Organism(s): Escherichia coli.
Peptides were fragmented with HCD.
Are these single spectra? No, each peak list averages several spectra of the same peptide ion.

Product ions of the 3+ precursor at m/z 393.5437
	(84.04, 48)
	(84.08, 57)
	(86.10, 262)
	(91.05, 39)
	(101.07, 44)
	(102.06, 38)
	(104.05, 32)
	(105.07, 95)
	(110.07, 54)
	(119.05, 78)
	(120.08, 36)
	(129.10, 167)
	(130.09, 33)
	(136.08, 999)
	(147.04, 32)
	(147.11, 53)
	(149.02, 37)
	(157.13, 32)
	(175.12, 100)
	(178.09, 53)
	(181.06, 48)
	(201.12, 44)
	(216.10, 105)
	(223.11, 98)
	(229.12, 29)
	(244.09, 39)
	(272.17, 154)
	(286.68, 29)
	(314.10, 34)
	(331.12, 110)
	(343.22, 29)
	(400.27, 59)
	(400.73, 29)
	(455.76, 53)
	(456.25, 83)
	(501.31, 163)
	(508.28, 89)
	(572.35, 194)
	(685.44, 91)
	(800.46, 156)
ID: YSQDLATKPR, probability 99%
Modified residues: none; Theoretical neutral mass: 1177.6091 Da; Intensity explained: 78%; Bond coverage: 8 of 9; Source protein: GTPase ObgE/CgtA (obgE, P42641); Species: Escherichia coli
Ions assigned:
	(84.04, 48) immonium Q-NH3
	(84.08, 57) immonium K-NH3
	(86.10, 262) immonium L/I
	(91.05, 39) unknown
	(101.07, 44) immonium Q
	(102.06, 38) unknown
	(104.05, 32) unknown
	(105.07, 95) unknown
	(110.07, 54) unknown
	(119.05, 78) unknown
	(120.08, 36) unknown
	(129.10, 167) unknown
	(130.09, 33) unknown
	(136.08, 999) immonium Y
	(147.04, 32) unknown
	(147.11, 53) unknown
	(149.02, 37) unknown
	(157.13, 32) unknown
	(175.12, 100) y1
	(178.09, 53) unknown
	(181.06, 48) unknown
	(201.12, 44) int(DL-CO)
	(216.10, 105) int(SQ)
	(223.11, 98) a2
	(229.12, 29) int(DL)
	(244.09, 39) int(QD)
	(272.17, 154) y2
	(286.68, 29) y5^2+
	(314.10, 34) unknown
	(331.12, 110) int(SQD)
	(343.22, 29) y6^2+
	(400.27, 59) y3
	(400.73, 29) y7^2+
	(455.76, 53) y8-H2O^2+
	(456.25, 83) y8-NH3^2+
	(501.31, 163) y4
	(508.28, 89) y9^2+
	(572.35, 194) y5
	(685.44, 91) y6
	(800.46, 156) y7